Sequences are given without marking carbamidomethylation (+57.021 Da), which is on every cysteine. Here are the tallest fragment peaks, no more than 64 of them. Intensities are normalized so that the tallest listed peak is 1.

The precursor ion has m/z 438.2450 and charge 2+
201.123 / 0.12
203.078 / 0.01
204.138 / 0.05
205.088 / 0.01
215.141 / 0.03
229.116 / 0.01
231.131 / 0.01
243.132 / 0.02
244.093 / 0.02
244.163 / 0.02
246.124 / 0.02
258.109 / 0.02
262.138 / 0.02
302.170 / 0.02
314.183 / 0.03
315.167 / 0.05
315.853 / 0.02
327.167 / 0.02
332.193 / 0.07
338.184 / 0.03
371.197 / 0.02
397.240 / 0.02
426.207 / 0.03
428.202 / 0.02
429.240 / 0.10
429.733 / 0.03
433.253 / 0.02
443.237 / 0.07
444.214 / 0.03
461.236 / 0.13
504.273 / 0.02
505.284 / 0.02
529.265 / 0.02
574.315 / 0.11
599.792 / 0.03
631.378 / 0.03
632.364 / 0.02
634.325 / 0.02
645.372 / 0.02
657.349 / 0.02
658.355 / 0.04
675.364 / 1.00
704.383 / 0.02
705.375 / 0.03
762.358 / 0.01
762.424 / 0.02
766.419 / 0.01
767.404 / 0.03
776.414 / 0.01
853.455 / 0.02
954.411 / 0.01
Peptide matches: {"SITLEQGK": "99%"}
Modified residues: none
Chemical formula: C37H66N10O14
Theoretical neutral mass: 874.4760 Da
Precursor error: -0.6 ppm
Intensity explained: 70%
Bond coverage: 5 of 7
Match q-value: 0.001
Source protein: Methylmalonate-semialdehyde/malonate-semialdehyde dehydrogenase [acylating], mitochondrial (LOC110497902, A0A060WPT0)
Position in protein: 112-119
Measured neutral mass: 874.475 Da
Order not fixed by the main ion series: S1-I2, G7-K8
Ions assigned:
m/z 201.123: b2
m/z 204.138: y2
m/z 243.132: int LE
m/z 258.109: int EQ
m/z 302.170: b3
m/z 314.183: y3-H2O
m/z 315.167: y3-NH3
m/z 332.193: y3
m/z 338.184: y6++
m/z 397.240: b4-H2O
m/z 429.240: p-H2O++
m/z 429.733: p-NH3++
m/z 444.214: y4-NH3
m/z 461.236: y4
m/z 574.315: y5
m/z 657.349: y6-H2O
m/z 675.364: y6

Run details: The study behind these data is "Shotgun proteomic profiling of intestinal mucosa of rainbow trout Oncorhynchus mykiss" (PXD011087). Taxonomy: Oncorhynchus mykiss. Experimental condition: material: posterior intestinal mucosa; treatment: Yersinia ruckeri biotype 2 (A7959-11) bath exposure; time: 3 days post exposure; extract: FASP tryptic digest. Protease for the digest: trypsin. The spectra were recorded on TripleTOF 5600.